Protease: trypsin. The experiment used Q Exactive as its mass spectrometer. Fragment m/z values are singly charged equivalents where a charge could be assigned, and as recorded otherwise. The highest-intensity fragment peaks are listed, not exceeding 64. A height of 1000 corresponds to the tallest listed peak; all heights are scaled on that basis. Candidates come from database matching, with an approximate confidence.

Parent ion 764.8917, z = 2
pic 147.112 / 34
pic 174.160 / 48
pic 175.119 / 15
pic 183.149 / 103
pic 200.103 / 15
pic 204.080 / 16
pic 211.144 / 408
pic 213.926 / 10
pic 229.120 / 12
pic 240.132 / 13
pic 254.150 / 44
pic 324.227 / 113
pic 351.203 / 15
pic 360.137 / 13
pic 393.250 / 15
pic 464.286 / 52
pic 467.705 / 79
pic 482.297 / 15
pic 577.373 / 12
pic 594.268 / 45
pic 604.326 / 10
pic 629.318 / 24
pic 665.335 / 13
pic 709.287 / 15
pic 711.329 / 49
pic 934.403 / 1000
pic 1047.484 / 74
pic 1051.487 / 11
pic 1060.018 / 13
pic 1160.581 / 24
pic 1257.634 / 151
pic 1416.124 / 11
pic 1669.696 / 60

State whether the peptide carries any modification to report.
No modifications to list.

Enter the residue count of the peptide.
15 residues long.

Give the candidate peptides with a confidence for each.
{"ASIPLIPQDMSGGSR": "99%"}

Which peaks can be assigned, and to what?
175.119 is y1; 594.268 is y6; 709.287 is y7; 934.403 is y9; 467.705 is y9^2+; 1047.484 is y10; 1160.581 is y11; 1257.634 is y12; 629.318 is y12^2+; 482.297 is b5; 254.150 is b3-H2O; 351.203 is b4-H2O; 464.286 is b5-H2O; 577.373 is b6-H2O; 183.149 is int IP-CO; 211.144 is int IP; 324.227 is int IPL